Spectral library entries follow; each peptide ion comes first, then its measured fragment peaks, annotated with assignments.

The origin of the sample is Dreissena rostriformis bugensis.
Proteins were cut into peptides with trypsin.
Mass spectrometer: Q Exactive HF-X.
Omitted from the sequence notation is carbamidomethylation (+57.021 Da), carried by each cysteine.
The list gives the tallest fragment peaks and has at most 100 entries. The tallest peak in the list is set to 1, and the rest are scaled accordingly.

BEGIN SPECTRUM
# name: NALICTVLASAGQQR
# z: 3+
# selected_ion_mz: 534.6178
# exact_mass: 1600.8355
    102.055 0.19
    104.053 0.12
    110.071 0.34
    120.081 0.65
    129.102 0.48
    130.066 0.16
    136.075 0.34
    141.066 0.14
    143.045 0.11
    143.118 0.13
    147.113 0.31
    153.709 0.09
    157.133 0.40 internal AL-CO
    158.092 0.35 a2
    159.092 0.37
    175.119 0.52 y1
    177.102 0.18
    183.149 0.25
    185.128 0.20 internal AL
    185.165 0.27
    186.087 0.39 b2
    187.088 0.15
    197.128 0.13
    199.181 0.12 internal LI-CO
    200.139 0.12
    201.124 0.14 internal TV
    204.134 0.14
    210.024 0.26
    211.144 0.12
    214.961 0.12
    223.155 0.20
    224.723 0.12
    227.173 0.10 internal LI
    228.135 0.29
    229.116 0.17
    230.600 0.11
    234.123 0.20
    251.150 0.40
    271.175 0.18 a3
    274.120 0.39 internal IC
    286.150 0.15 y2-NH3
    291.167 0.14
    299.171 0.61 b3
    301.562 0.21
    302.113 0.11
    409.146 0.10
    409.931 0.13
    412.254 0.19 b4
    431.235 0.18 y3
    442.761 0.16
    471.233 0.11 y4-NH3
    478.278 0.15
    488.257 0.91 y4
    559.293 0.40 y5
    591.362 0.14
    642.302 0.19
    646.326 1.00 y6
    655.335 0.13
    674.376 0.26
    699.339 0.50
    717.362 0.92 y7
    754.378 0.16
    787.464 0.13
    812.424 0.33
    813.441 0.16
    830.284 0.12
    830.440 0.68 y8
    884.520 0.15
END SPECTRUM
ID confidence: 0.99

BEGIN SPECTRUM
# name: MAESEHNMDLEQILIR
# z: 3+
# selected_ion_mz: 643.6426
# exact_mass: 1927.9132
    101.072 0.19 imm. Q
    102.055 0.09 imm. E
    104.053 0.29 imm. M
    110.072 0.43 imm. H
    120.081 1.00
    129.065 0.07
    129.102 0.35
    130.068 0.10
    130.086 0.09
    136.076 0.18
    143.118 0.39
    147.113 0.15
    157.134 0.07
    158.093 0.07 y1-NH3
    159.092 0.07
    169.133 0.07
    171.113 0.26
    173.129 0.10
    175.091 0.32 a2
    175.119 0.33 y1
    185.164 0.07
    187.144 0.18
    191.118 0.16
    197.129 0.12
    199.181 0.09
    201.124 0.25
    203.085 0.20 b2
    203.104 0.07
    210.025 0.09
    211.144 0.12
    214.154 0.06
    214.550 0.08
    215.140 0.16
    216.098 0.07
    219.113 0.13
    221.129 0.08
    226.119 0.10
    227.103 0.07
    227.177 0.07
    228.135 0.08
    229.119 0.08
    230.119 0.08
    243.133 0.06
    244.168 0.07
    249.125 0.06
    252.108 0.07
    258.146 0.09
    263.104 0.06
    268.168 0.06
    272.125 0.10
    286.141 0.09
    288.204 0.13 y2
    304.163 0.08
    318.187 0.07
    334.140 0.12
    336.203 0.09
    374.216 0.07
    401.288 0.18 y3
    410.427 0.08
    410.484 0.07
    425.241 0.06
    440.276 0.07
    491.767 0.09
    514.371 0.16 y4
    535.803 0.08
    630.349 0.07
    633.313 0.17
    634.346 0.06
    668.354 0.38
    689.364 0.09
    690.346 0.15
    691.865 0.08
    728.374 0.07
    732.377 0.28
    742.385 0.07
    756.885 0.31
    767.423 0.34
    771.474 0.21 y6
    788.419 0.07
    803.423 0.08
    804.417 0.09
    807.404 0.28
    818.472 0.10
    845.466 0.25
    866.492 0.10
    880.941 0.13
    884.553 0.11 y7
    899.946 0.07
    916.476 0.09
    982.529 0.15
    999.579 0.14 y8
    1008.496 0.07
    1038.529 0.20
    1039.543 0.56
    1040.526 0.06
    1045.364 0.12 b9
    1130.624 0.10 y9
    1138.619 0.09
    1158.453 0.08 b10
    1244.666 0.15 y10
END SPECTRUM
ID confidence: 0.99

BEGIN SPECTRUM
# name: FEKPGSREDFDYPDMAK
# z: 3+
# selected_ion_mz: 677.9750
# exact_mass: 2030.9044
    102.055 0.02 imm. E
    104.053 0.04 imm. M
    110.071 0.07
    120.081 0.34 imm. F
    129.102 0.84 y1-H2O
    130.086 0.11 y1-NH3
    133.043 0.02
    136.076 0.69 imm. Y
    147.113 0.19 y1
    169.133 0.26
    175.119 0.05
    179.048 0.03
    181.060 0.03
    181.097 0.40
    185.092 0.02
    186.090 0.04
    197.128 0.11
    199.107 0.02
    200.139 0.03 y2-H2O
    210.025 0.02
    213.087 0.09
    214.118 0.16
    218.150 0.14 y2
    226.155 0.02
    240.134 0.19
    246.127 0.04
    249.123 0.21 a2
    258.075 0.05
    258.145 0.02
    264.134 0.02
    275.102 0.13
    277.118 0.08 b2
    284.159 0.05
    292.129 0.25
    327.203 0.11
    344.127 0.05 internal PDM
    349.190 0.15 y3
    363.133 0.07
    376.149 0.02 internal DYP
    390.209 0.03
    395.229 0.02
    415.165 0.03 internal PDMA
    452.694 0.04
    458.712 0.03
    503.292 0.03
    523.276 0.03
    523.767 0.02
    532.278 0.13
    534.224 0.03
    543.251 0.02 y5-H2O
    561.270 0.15 y5
    567.278 0.04
    577.343 0.03
    585.941 0.03 y15 3+
    587.302 0.03
    617.335 0.08
    629.315 0.02
    637.320 0.02
    640.262 0.11
    642.281 0.07 internal PGSRED
    654.799 0.04 b11 2+
    674.352 0.02
    682.307 0.03
    704.308 0.04
    706.308 0.02
    724.332 0.13 y6
    736.325 0.03 b12 2+
    755.443 0.02
    756.451 0.03
    765.826 0.04 y13 2+
    779.356 0.17
    780.378 0.12
    805.348 0.04 y14-H2O 2+
    807.350 0.02
    814.355 0.48 y14 2+
    817.441 0.02
    842.365 0.05 b14 2+
    843.379 0.02
    867.430 0.48
    878.405 0.06 y15 2+
    898.411 0.02
    904.376 0.23
    916.410 0.06
    917.425 0.03
    942.922 0.02 y16 2+
    966.498 0.12
    986.437 0.03 y8
    1029.498 0.05
    1032.472 0.04
    1046.521 0.04
    1063.552 1.00
    1067.447 0.10
    1069.432 0.03
    1174.591 0.03
    1195.543 0.02
    1279.523 0.13
    1308.574 0.02 b11
    1407.606 0.02
    1410.571 0.03
    1481.585 0.02
END SPECTRUM
ID confidence: 0.99

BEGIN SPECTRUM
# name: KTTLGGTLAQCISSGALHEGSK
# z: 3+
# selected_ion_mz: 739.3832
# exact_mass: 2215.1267
    101.071 0.19 imm. Q
    104.053 0.12
    110.071 0.35 imm. H
    120.081 0.26
    129.102 0.76 y1-H2O
    130.086 0.17 y1-NH3
    133.043 0.27 imm. C(cam)
    136.076 0.65
    143.082 0.12
    147.076 0.08
    147.112 0.35 y1
    155.081 0.10
    158.092 0.10
    171.112 0.08
    173.128 0.10
    175.119 0.26
    185.165 0.08
    186.123 0.10
    187.145 0.08
    191.084 0.15
    197.128 0.10
    198.086 0.08
    199.107 0.08
    200.103 0.10
    200.139 0.31
    201.124 0.11
    210.025 0.16
    219.080 0.25
    226.120 0.08
    228.134 0.15 internal LGG
    234.145 0.10 y2
    235.144 0.57
    242.149 0.09 b5-H2O 2+
    246.128 0.12
    246.181 0.13
    249.098 0.09
    261.157 0.08
    263.139 0.31
    272.172 0.12
    288.134 0.17
    291.167 0.12 y3
    301.519 0.08
    306.148 0.09
    329.181 0.08 internal TLGG
    368.229 0.15
    377.182 0.47
    410.630 0.10
    420.210 0.09 y4
    462.276 0.08
    486.743 0.10 y10 2+
    526.251 0.08
    557.267 0.31 y5
    566.296 0.08 b11 2+
    573.339 0.21
    625.315 0.07
    625.833 0.13
    630.303 0.13
    659.365 0.15 b7
    670.344 0.09 y6
    678.321 0.08 y13-H2O 2+
    682.309 0.10
    697.431 0.21
    722.364 0.08
    723.409 0.16
    734.035 0.08
    734.339 0.08
    758.386 0.10
    772.450 0.21 b8
    774.428 0.15
    798.408 0.29 y8
    826.359 0.11
    843.498 0.26 b9
    845.400 0.17
    878.464 0.17
    885.443 0.33 y9
    888.456 0.24
    912.470 0.08
    937.437 0.10
    939.455 0.09
    954.465 0.15 y10-H2O
    960.439 0.22
    965.502 0.27
    967.491 0.08
    971.544 0.28 b10
    972.472 1.00 y10
    989.508 0.62
    1040.566 0.12
    1054.502 0.12
    1059.506 0.15
    1069.520 0.08
    1085.552 0.25 y11
    1102.584 0.09
    1103.570 0.08
    1113.562 0.10 b11-H2O
    1128.563 0.21
    1131.571 0.15 b11
    1199.606 0.08
    1216.636 0.25
    1245.589 0.16 y12
    1259.619 0.09
END SPECTRUM
ID confidence: 0.99

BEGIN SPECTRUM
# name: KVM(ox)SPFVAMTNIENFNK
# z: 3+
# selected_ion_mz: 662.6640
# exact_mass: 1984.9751
    101.071 0.07
    104.053 0.34 imm. M
    110.071 0.19
    120.081 0.49 imm. F
    127.087 0.09
    129.065 0.10
    129.102 0.58 y1-H2O
    130.086 0.13 y1-NH3
    133.043 0.20
    136.076 0.32
    143.118 0.08
    147.113 0.22 y1
    157.097 0.31
    159.092 0.14
    171.076 0.08
    171.113 0.15
    173.129 0.11
    175.090 0.09
    175.119 0.23
    185.092 0.31
    185.165 0.12
    197.128 0.11
    199.108 0.10
    199.180 0.08
    200.139 0.12
    201.124 0.19
    203.084 0.06
    205.100 0.14
    213.159 0.10
    215.084 0.08
    215.139 0.30
    216.098 0.09
    217.082 0.06
    224.104 0.06
    226.119 0.14
    228.133 0.12
    233.095 0.12
    242.114 0.06
    243.134 0.11
    244.130 0.08 y2-NH3
    245.129 0.07
    258.144 0.09
    260.137 0.06
    261.156 0.23 y2
    262.119 0.09
    262.151 0.07
    266.151 0.13
    268.130 0.24
    274.129 0.07
    280.112 0.09
    286.142 0.31
    333.194 0.07
    341.185 0.06
    343.142 0.12
    344.197 0.07 internal PFV
    373.148 0.07
    399.168 0.10
    400.166 0.07
    408.223 0.10 y3
    409.841 0.09
    417.176 0.07
    437.149 0.08
    440.281 0.18
    460.220 0.07 internal MTNI
    462.236 0.12 b4
    488.216 0.07
    522.268 0.20 y4
    559.297 0.07 b5
    588.315 0.57
    609.331 0.17
    633.301 0.12 y5-H2O
    642.365 0.07 b6-CH4SO
    651.308 0.35 y5
    677.314 0.07
    687.377 0.13
    706.358 0.64 b6
    722.420 0.06
    741.426 0.07 b7-CH4SO
    761.366 0.08
    764.386 0.16 y6
    777.419 0.08
    779.437 0.16
    788.417 0.06
    805.423 0.35 b7
    816.435 0.23
    817.424 0.08
    836.461 0.88
    876.464 0.50 b8
    878.447 0.26 y7
    879.432 0.07
    882.452 0.08
    907.499 1.00
    923.430 0.10
    962.458 0.06 y8-NH3
    963.493 0.24
    979.488 0.25 y8
    990.464 0.06 b9-NH3
    1038.537 0.38
    1139.587 0.25
    1211.550 0.07
END SPECTRUM
ID confidence: 0.99